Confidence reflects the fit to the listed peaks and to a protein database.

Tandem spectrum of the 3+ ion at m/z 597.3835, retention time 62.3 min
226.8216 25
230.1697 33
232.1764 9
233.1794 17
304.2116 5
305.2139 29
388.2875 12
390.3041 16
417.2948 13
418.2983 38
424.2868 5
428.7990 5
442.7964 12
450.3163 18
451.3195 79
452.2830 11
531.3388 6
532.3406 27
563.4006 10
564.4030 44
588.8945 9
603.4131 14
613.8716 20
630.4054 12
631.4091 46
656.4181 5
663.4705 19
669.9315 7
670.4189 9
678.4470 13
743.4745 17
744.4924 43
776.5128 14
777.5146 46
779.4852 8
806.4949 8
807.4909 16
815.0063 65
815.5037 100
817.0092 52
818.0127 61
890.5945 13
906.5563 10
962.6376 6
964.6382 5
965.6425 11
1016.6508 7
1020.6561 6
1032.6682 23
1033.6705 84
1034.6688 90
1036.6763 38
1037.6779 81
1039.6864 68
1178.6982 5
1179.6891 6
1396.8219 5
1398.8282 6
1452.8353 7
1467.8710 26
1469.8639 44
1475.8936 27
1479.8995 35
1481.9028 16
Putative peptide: [TMTpro]-FK[TMTpro]VENIK[TMTpro]
Probability correct: 90%
Precursor error: +0.2 ppm; Share of listed intensity explained: 16%; Backbone bonds with an ion: 6 of 6; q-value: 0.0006; Protein match: Uncharacterized protein (Bd2680, Q6MJT8); Location: 466-472; Stretches of unproven order: none
Ion assignments:
intact tag: 305.2139
a1: 424.2868
b2^2: 442.7964
y1: 451.3195
b1: 452.2830
y2: 564.4030
b5^2: 613.8716
y6^2: 669.9315
b6^2: 670.4189
y3: 678.4470
y4: 807.4909
y5: 906.5563
b3-18: 965.6425

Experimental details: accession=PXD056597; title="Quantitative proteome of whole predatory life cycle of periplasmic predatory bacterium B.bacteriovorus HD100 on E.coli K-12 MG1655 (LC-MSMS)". Origin (species): Bdellovibrio bacteriovorus HD100. Sample details: strain: HD100 and K-12 MG1655; material: cell pellet; genotype: wild type; medium: Ca/HEPES buffer. Proteins were cut into peptides with trypsin. Mass spectrometer used: Orbitrap Fusion Lumos.